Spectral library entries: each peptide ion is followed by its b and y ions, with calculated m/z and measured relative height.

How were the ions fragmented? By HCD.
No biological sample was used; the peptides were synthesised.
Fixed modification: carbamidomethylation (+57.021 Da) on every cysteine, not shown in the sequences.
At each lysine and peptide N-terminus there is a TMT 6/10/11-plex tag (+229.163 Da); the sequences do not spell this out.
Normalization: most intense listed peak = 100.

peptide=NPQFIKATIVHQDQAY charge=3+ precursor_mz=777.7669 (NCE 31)
x=182.081 y=8 (y1)
x=344.213 y=28 (b1)
x=537.764 y=3 (y9^2)
x=569.324 y=6 (b3)
x=593.871 y=17 (b6^2)
x=629.390 y=17 (b7^2)
x=679.913 y=50 (b8^2)
x=716.393 y=6 (b4)
x=736.456 y=69 (b9^2)
x=761.321 y=14 (y6)
x=785.990 y=100 (b10^2)
x=829.477 y=3 (b5)
x=854.519 y=22 (b11^2)
x=860.390 y=3 (y7)
x=976.062 y=11 (b13^2)

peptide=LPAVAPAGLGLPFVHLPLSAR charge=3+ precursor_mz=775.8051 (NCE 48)
x=175.119 y=18 (y1)
x=246.156 y=4 (y2)
x=333.188 y=6 (y3)
x=343.254 y=100 (b1)
x=397.238 y=2 (y7^2)
x=440.307 y=11 (b2)
x=446.272 y=2 (y4)
x=511.344 y=66 (b3)
x=543.325 y=73 (y5)
x=610.413 y=86 (b4)
x=656.409 y=23 (y6)
x=681.450 y=99 (b5)
x=793.468 y=21 (y7)
x=849.540 y=5 (b7)
x=892.536 y=8 (y8)
x=906.561 y=21 (b8)
x=1039.605 y=5 (y9)
x=1076.667 y=6 (b10)
x=1136.657 y=22 (y10)
x=1189.751 y=1 (b11)
x=1306.763 y=3 (y12)
x=1644.958 y=1 (y16)

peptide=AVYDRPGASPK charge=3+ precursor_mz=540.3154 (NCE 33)
x=237.168 y=16 (y2^2)
x=280.684 y=6 (y3^2)
x=301.207 y=19 (b1)
x=316.202 y=1 (y4^2)
x=376.276 y=14 (y1)
x=393.240 y=23 (y6^2)
x=400.276 y=16 (b2)
x=417.737 y=100 (b5^2)
x=471.290 y=100 (y7^2)
x=473.328 y=59 (y2)
x=494.774 y=3 (b7^2)
x=528.804 y=2 (y8^2)
x=560.361 y=26 (y3)
x=563.339 y=13 (b3)
x=573.809 y=14 (b9^2)
x=610.335 y=12 (y9^2)
x=659.869 y=19 (y10^2)
x=678.366 y=33 (b4)
x=688.419 y=7 (y5)
x=785.472 y=38 (y6)